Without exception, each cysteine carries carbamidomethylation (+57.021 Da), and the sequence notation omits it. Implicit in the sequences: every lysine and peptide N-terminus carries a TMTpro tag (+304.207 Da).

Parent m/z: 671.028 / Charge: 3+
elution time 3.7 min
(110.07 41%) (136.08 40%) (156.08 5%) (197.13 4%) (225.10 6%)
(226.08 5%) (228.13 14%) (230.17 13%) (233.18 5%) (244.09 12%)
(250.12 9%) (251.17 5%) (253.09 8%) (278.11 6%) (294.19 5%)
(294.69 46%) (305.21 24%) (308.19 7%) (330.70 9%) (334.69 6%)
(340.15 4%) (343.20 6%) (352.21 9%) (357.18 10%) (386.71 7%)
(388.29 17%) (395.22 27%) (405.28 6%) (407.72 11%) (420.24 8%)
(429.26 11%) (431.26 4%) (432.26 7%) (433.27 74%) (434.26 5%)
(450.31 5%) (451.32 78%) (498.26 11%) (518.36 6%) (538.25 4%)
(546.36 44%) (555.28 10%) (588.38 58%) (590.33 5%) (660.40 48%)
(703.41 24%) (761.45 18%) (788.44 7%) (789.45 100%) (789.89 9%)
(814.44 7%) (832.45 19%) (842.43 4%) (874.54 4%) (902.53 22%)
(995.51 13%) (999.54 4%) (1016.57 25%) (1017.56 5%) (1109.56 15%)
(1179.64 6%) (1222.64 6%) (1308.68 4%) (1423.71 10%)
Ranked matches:
1. QLNEINYEDHK (99%)
Modified residues: only the fixed ones | Monoisotopic mass: 2010.0667 Da | Intensity explained: 82% | Bonds covered: 10 of 10 | From protein: Complement factor B (CFB, P00751) | Residues: 338-348 | Species: Homo sapiens
Interpreted peaks: 110.07 is H immonium, 136.08 is Y immonium, 225.10 is int. DH-CO, 226.08 is int. NE-H2O, 228.13 is int. LN, 244.09 is int. NE, 250.12 is int. NY-CO, 253.09 is int. DH, 278.11 is int. NY, 294.69 is y2^2, 305.21 is whole tag, 343.20 is y3-H2O^2, 352.21 is y3^2, 357.18 is int. LNE, 405.28 is a1, 407.72 is y4-H2O^2, 433.27 is b1, 451.32 is y1, 498.26 is y5^2, 518.36 is a2, 546.36 is b2, 555.28 is y6^2, 588.38 is y2, 660.40 is b3, 703.41 is y3, 761.45 is a4, 789.45 is b4, 814.44 is y4-H2O, 832.45 is y4, 874.54 is a5, 902.53 is b5, 995.51 is y5, 999.54 is b6-NH3, 1016.57 is b6, 1109.56 is y6, 1179.64 is b7, 1222.64 is y7, 1308.68 is b8, 1423.71 is b9

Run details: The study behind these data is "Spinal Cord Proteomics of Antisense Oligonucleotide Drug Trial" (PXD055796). In terms of species, the sample is from Homo sapiens. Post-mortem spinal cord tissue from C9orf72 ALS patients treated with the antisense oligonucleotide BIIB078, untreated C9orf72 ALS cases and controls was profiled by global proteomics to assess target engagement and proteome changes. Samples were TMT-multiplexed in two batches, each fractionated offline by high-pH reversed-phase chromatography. Sample conditions: run type: fraction series; material: spinal cord tissue; extract: high-pH reversed-phase peptide fraction; fraction: 62. Digestion: trypsin. Instrument: Orbitrap Astral, HCD.